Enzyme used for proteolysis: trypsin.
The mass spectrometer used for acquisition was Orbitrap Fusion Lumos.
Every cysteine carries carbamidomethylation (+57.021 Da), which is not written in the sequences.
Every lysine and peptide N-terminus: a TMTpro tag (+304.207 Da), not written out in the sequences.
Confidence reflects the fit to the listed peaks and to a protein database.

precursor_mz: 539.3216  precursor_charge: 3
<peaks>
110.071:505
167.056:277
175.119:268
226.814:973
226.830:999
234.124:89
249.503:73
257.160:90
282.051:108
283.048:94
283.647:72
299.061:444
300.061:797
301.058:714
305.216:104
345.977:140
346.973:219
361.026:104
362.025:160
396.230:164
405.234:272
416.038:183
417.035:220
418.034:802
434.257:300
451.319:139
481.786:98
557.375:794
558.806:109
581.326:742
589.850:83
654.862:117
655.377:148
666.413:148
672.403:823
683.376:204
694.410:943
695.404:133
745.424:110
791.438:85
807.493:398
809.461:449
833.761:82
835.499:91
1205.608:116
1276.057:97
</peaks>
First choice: EFLIHN[Deamidated]GLLVR (0.99)
Molecular formula: C69[13C]7H123N17[15N]2O19; Theoretical neutral mass: 1614.9418 Da; Precursor error: +0.7 ppm; Bond coverage: 8 of 10; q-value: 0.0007; Observed mass: 1614.943 Da; Stretches of unproven order: L8-V10
Identified fragments:
ion	m/z
b3	694.410
y6	672.403
y5	557.375
b2	581.326
imm. H	110.071
y7	809.461
b4	807.493
b1	434.257
y7++	405.234
y1	175.119
y6-NH3	655.377
a3	666.413
b7++	558.806
cleaved tag	305.216
y2-NH3	257.160